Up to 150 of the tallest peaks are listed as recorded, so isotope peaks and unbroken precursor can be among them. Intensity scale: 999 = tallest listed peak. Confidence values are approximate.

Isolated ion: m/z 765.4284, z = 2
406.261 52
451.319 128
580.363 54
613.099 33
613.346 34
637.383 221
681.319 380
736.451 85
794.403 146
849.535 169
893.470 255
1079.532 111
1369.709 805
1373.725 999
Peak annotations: 406.261 is b1, 451.319 is y1, 580.363 is y2, 637.383 is y3, 681.319 is b3, 736.451 is y4, 794.403 is b4, 849.535 is y5, 893.470 is b5, 1079.532 is b7
Matches:
#1 (tmtpro)-TC(cam)DLVGEK(tmtpro) [99%]
Chemical formula: C53[13C]14H114N12[15N]4O21S | Calculated mass: 1528.8416 Da | Matched intensity: 46% | Bond coverage: 6 of 7 | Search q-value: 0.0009 | Protein: Cation-dependent mannose-6-phosphate receptor (M6PR, P20645) | Species: Homo sapiens | Observed mass: 1528.842 Da | Residues whose order the peaks leave open: C2-D3

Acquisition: The biological material was derived from Homo sapiens. The study asks how cancer-associated fibroblasts make EML4-ALK-driven non-small cell lung cancer cells resistant to ALK kinase inhibitors. Cell-type-specific labelling with amino acid precursors (CTAP) was combined with TMTpro 16-plex expression proteomics to compare cancer cells in monoculture and in coculture with fibroblasts, treated with vehicle (DMSO) or an ALK inhibitor, with 4 replicates each. All runs here are high-pH fractions of one multiplexed pool. Experimental condition: run type: fraction series; extract: whole proteome (no phospho-enrichment); tmt channels: vehicle (DMSO) or ALK inhibitor (AL1), monoculture or coculture with fibroblasts, 4 replicates each; fraction: 12. Protease for the digest: trypsin. The instrument in this experiment was Q Exactive.